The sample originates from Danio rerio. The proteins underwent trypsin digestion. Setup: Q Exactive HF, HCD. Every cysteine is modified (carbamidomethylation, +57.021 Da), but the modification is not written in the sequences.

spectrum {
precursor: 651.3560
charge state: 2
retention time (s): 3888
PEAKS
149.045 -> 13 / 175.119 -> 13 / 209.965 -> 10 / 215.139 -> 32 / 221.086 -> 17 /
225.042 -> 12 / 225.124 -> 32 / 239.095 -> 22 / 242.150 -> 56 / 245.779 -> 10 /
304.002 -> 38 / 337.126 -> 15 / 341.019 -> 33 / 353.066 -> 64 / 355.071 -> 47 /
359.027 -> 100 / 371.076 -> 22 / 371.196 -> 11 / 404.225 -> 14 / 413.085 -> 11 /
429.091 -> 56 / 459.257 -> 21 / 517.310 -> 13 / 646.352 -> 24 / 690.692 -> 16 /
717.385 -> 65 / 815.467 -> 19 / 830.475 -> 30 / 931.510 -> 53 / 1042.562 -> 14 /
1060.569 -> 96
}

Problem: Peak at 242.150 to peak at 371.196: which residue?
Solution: The gap is 129.046, which matches glutamate (E), residue mass 129.043.

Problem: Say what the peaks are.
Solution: 175.119 -> y1 +R | 404.225 -> y4 +TGA | 517.310 -> y5 +L | 646.352 -> y6 +E | 717.385 -> y7 +A | 830.475 -> y8 +L | 1060.569 -> y10 +ET | 242.150 -> b2 +LQ | 371.196 -> b3 +E | 1042.562 -> y10-H2O | 225.124 -> b2-NH3 | 215.139 -> TL internal

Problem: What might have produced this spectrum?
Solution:
1. LQETLAELTGAR	secure

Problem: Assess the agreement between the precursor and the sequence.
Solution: theoretical_mz=651.3566; error=-0.9 ppm.

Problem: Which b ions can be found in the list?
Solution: b2 and b3.

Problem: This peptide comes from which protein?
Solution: Glutaredoxin-2, mitochondrial (glrx2, A0A0R4ILJ8), residues 104 to 115.